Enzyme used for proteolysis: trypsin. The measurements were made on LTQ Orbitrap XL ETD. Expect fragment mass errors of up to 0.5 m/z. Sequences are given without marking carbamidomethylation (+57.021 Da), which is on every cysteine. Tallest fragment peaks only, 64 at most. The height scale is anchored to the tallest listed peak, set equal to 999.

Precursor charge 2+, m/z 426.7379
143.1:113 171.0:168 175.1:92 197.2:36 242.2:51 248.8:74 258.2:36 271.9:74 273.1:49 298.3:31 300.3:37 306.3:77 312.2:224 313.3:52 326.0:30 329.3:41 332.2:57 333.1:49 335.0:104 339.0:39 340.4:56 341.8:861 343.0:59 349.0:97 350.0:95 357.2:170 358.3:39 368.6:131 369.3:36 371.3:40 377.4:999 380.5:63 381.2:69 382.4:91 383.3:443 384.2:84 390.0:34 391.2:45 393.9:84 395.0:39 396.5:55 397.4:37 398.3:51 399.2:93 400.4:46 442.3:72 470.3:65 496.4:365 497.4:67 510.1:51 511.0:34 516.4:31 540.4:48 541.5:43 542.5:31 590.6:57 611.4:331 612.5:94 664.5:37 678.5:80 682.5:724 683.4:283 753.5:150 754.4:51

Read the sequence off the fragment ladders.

The 2+ precursor ion, m/z 426.7379, has neutral mass 851.461 Da.

y ladder, read from the C-terminal end, beginning with water plus a proton (19.018):
y1 175.1: +156.1 = R
y2 312.2: +137.1 = H
y3 383.3: +71.1 = A
y4 496.4: +113.1 = L/I
y5 611.4: +115.0 = D
y6 682.5: +71.1 = A
y7 753.5: +71.0 = A
Whole peptide (MH+) minus the last y ion: 99.0 = V

b series, read from the N-terminus, starting from a proton (1.007):
b2 171.0: +170.0 = possibly A + V, or G + L/I
b3 242.2: +71.2 = A
b4 357.2: +115.0 = D
b5 470.3: +113.1 = L/I
b7 678.5: +208.2 = possibly A + H
Spacing between the final b ion and MH+ minus water: 156.0 = R

VAADLAHR, calculated mass 851.461 Da, is the peptide that was matched. The steps do not tell L from I, so the letters chosen there are not shown by the ladders.

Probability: 99%
Explained peaks: 377.4 y7(2+), 341.8 y6(2+), 682.5 y6, 383.3 y3, 496.4 y4, 611.4 y5, 683.4 y6 iso1, 312.2 y2, 357.2 b4, 171.0 b2, 753.5 y7, 143.1 a2, 612.5 y5 iso1, 175.1 y1, 384.2 y3 iso1, 678.5 b7, 442.3 a5, 497.4 y4 iso1, 470.3 b5, 242.2 b3, 754.4 y7 iso1, 358.3 b4 iso1, 664.5 y6-18